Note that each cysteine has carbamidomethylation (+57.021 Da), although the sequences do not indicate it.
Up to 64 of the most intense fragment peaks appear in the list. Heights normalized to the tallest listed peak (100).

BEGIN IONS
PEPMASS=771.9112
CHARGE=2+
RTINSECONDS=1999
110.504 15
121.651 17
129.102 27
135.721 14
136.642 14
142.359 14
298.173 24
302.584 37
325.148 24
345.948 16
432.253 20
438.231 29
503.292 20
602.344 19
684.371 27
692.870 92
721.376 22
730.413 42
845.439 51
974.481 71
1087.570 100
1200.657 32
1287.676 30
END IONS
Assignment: TGPSLLEDQVAREK
Match confidence: 99%
PTMs: none
Mass error: +1.9 ppm
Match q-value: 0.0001
Source protein: Catalase (ASPBRDRAFT_130627, A0A1L9UD77)
Residues: 65-78
Organism: Aspergillus brasiliensis
Fragment ions: 129.102 y1-H2O; 298.173 int. PSL; 325.148 b4-H2O; 432.253 y3; 438.231 b5-H2O; 503.292 y4; 692.870 y12++; 721.376 y13++; 730.413 y6; 845.439 y7; 974.481 y8; 1087.570 y9; 1200.657 y10; 1287.676 y11

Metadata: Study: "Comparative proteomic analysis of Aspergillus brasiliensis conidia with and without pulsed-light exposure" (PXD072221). Sample: Aspergillus brasiliensis CBS 101740. Recorded for this sample: strain: CBS 101740; material: conidia; treatment: untreated control; dose: 0 J/cm2. Protein cleavage by trypsin. The instrument used was Q Exactive HF.